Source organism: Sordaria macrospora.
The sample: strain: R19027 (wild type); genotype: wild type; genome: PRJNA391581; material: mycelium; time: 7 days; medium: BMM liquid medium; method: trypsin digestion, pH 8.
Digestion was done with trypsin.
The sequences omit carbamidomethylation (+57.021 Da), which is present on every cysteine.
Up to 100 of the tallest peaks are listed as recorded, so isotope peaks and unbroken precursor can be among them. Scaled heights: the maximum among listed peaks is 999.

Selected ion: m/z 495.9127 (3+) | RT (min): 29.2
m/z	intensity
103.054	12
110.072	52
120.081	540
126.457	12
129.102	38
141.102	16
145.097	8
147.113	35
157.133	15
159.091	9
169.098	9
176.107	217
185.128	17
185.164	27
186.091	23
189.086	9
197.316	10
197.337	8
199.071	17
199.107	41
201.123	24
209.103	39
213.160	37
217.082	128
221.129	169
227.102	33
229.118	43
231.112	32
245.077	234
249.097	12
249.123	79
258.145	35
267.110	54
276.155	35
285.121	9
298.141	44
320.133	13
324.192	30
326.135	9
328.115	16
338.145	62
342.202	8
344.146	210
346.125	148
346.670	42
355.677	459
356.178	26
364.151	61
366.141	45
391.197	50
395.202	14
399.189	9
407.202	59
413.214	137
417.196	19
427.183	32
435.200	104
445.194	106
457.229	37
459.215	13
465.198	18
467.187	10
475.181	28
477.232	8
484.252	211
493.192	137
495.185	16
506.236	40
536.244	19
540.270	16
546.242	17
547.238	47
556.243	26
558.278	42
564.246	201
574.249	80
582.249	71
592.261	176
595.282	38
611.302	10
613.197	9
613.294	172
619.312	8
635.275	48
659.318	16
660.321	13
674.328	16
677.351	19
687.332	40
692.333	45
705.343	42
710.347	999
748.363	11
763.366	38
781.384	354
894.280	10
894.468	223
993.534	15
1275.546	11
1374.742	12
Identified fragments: 147.113 y1, 276.155 y2, 413.214 y3, 484.252 y4, 613.294 y5, 710.347 y6, 355.677 y6++, 781.384 y7, 391.197 y7++, 894.468 y8, 993.534 y9, 619.312 y11++, 249.123 b2, 364.151 b3, 493.192 b4, 592.261 b5, 705.343 b6, 129.102 y1-H2O, 258.145 y2-H2O, 395.202 y3-H2O, 595.282 y5-H2O, 692.333 y6-H2O, 346.670 y6-H2O++, 763.366 y7-H2O, 231.112 b2-H2O, 475.181 b4-H2O, 574.249 b5-H2O, 687.332 b6-H2O, 221.129 a2, 465.198 a4, 677.351 a6, 141.102 int(AP-CO), 157.133 int(LA-CO), 169.098 int(AP), 185.128 int(LA), 185.164 int(VL-CO), 189.086 int(TD-CO), 199.071 int(TD-H2O), 199.107 int(PE-CO), 201.123 int(EV-CO), 209.103 int(AH), 213.160 int(VL), 217.082 int(TD), 227.102 int(PE), 229.118 int(EV), 245.077 int(DE), 249.097 int(HE-H2O), 267.110 int(HE), 298.141 int(APE), 320.133 int(EAH-H2O), 324.192 int(EVL-H2O), 326.135 int(DEV-H2O), 328.115 int(TDE-H2O), 338.145 int(EAH), 342.202 int(EVL), 344.146 int(DEV), 346.125 int(TDE), 435.200 int(PEAH), 445.194 int(TDEV), 457.229 int(DEVL), 467.187 int(EAHE), 110.072 Imm-H, 120.081 Imm-F, 356.178 y6++ M+1
Possible peptides: {"FTDEVLAPEAHEK": "99%"}
PTMs: none
Formula: C66H100N16O23
Precursor error: +1.0 ppm
Cleavages seen: 11 of 12
Source protein: Cytochrome b5 heme-binding domain-containing protein (SMACR_05553, A0A8S9A050)
Location: 132-144
Species: Sordaria macrospora
Measured neutral mass: 1484.716 Da
Stretches of unproven order: F1-T2